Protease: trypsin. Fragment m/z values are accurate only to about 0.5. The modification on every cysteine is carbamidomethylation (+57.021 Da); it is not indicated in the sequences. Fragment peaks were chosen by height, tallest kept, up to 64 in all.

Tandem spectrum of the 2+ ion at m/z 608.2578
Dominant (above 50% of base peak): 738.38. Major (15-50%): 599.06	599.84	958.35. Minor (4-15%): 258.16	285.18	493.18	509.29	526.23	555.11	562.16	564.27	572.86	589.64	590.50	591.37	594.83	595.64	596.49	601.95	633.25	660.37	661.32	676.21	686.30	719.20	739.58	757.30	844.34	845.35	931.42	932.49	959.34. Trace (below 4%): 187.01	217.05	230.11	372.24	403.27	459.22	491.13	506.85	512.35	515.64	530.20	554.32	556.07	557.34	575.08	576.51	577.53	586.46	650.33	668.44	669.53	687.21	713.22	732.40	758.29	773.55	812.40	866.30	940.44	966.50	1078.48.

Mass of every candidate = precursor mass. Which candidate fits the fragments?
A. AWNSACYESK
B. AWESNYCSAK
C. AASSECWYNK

AWNSACYESK, listed as A.

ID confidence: near certain
Annotation: {"a2": 230.11, "b2": 258.16, "b3": 372.24, "b4": 459.22, "y4-NH3": 509.29, "y4": 526.23, "b5": 530.20, "y9^2": 572.86, "p-H2O^2": 599.06, "y5": 686.30, "y5 isotope": 687.21, "y6": 757.30, "y6 isotope": 758.29, "y7": 844.34, "y7 isotope": 845.35, "y8-H2O": 940.44, "y8": 958.35, "y8 isotope": 959.34}